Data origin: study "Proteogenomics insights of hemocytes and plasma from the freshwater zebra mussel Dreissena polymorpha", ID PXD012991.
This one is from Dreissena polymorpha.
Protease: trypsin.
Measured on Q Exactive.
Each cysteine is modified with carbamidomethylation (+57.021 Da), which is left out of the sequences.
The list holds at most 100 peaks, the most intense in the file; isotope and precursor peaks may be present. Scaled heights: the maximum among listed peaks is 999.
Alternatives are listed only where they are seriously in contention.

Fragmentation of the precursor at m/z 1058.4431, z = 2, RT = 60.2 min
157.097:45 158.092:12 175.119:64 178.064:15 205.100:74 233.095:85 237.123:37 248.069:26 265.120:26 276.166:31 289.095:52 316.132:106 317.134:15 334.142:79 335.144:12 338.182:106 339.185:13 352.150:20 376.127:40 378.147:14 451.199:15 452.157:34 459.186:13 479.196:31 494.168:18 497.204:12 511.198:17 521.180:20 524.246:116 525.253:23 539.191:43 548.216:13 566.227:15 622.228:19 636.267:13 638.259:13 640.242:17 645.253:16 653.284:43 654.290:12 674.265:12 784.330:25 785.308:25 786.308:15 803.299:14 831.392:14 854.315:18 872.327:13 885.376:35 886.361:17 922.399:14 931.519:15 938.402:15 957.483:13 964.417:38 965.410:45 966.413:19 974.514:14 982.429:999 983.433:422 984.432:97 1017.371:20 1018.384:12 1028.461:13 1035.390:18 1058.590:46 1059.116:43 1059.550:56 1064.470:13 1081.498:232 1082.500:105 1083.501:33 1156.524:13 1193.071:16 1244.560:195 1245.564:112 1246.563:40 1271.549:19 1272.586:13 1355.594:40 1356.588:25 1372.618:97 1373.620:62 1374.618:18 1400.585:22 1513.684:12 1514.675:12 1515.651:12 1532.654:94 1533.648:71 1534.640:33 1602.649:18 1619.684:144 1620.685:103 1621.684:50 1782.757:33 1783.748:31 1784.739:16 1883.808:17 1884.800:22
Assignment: TMTYSCQYVPTMEGEYR 0.99
PTMs: only the fixed ones; Elemental formula: C90H134N22O31S3; Calculated mass: 2114.8747 Da; Mass error: -1.5 ppm; Matched intensity: 86%; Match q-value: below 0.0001; From protein: Uncharacterized protein (DPMN_118122, A0A9D4JN80); Residues: 112-128; Protein's organism: Dreissena polymorpha; Measured neutral mass: 2114.872 Da
Fragment assignments:
y1-NH3	158.092
y1	175.119
a2	205.100
b2	233.095
int(TY-CO)	237.123
int(SC)	248.069
int(TY)	265.120
int(CQ)	289.095
b3-H2O	316.132
b3-H2O M+1	317.134
b3	334.142
b3 M+1	335.144
y2	338.182
y2 M+1	339.185
int(TYS)	352.150
int(SCQ)	376.127
int(CQY)	452.157
b4-H2O	479.196
b4	497.204
y4	524.246
y4 M+1	525.253
int(YSCQ)	539.191
b5-H2O	566.227
y5-NH3	636.267
int(PTMEGE)	645.253
y5	653.284
y5 M+1	654.290
y6	784.330
b7-H2O	854.315
b7	872.327
y7	885.376
y8-H2O	964.417
y8-NH3	965.410
y8-NH3 M+1	966.413
y8	982.429
y8 M+1	983.433
y8 M+2	984.432
b8-H2O	1017.371
b8	1035.390
y9-NH3	1064.470
y9	1081.498
y9 M+1	1082.500
y9 M+2	1083.501
y10	1244.560
y10 M+1	1245.564
y10 M+2	1246.563
y11-NH3	1355.594
y11-NH3 M+1	1356.588
y11	1372.618
y11 M+1	1373.620
y11 M+2	1374.618
y12	1532.654
y12 M+1	1533.648
y12 M+2	1534.640
y13-NH3	1602.649
y13	1619.684
y13 M+1	1620.685
y13 M+2	1621.684
y14	1782.757
y14 M+1	1783.748
y14 M+2	1784.739
y15	1883.808
y15 M+1	1884.800